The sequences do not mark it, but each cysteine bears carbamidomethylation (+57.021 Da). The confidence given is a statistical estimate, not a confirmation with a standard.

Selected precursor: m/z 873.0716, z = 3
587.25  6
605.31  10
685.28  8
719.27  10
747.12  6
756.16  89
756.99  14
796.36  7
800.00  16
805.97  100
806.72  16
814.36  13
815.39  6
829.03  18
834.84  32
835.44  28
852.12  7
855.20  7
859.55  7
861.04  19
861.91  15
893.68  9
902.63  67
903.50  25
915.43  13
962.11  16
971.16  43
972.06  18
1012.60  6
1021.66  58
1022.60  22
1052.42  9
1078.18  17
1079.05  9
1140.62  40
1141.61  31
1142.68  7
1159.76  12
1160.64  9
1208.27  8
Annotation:
y5: 685.28
y7: 915.43
y8: 1052.42
y15++: 971.16
y16++: 1021.66
y17++: 1078.18
y17+++: 719.27
y18++: 1159.76
y19++: 1208.27
y19+++: 805.97
y20+++: 834.84
b14++: 852.12
y15-H2O++: 962.11
y16-H2O++: 1012.60
y6 or b7: 814.36
y14++ or b15++: 902.63
Hits:
#1 DSPYLTHPVFNMYHTEHEMLR (confidence 99%)
Theoretical neutral mass: 2616.1890 Da
Precursor error: +1.5 ppm
Intensity explained: 49%
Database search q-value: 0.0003
Protein: Glycine cleavage system P protein (KP509_33G048300, A0A8T2QQG9)
Neutral mass: 2616.193 Da

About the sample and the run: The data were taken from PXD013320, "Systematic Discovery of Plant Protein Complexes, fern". Species: Ceratopteris richardii. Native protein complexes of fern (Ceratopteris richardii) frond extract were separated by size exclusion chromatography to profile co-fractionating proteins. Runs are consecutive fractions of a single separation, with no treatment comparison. Sample details: run type: fraction series; material: frond extract; extract: native extract, size exclusion chromatography. Protein digestion was performed with trypsin. These spectra were measured on Orbitrap Fusion. Fragment masses are of low resolution, good to about 0.5 m/z.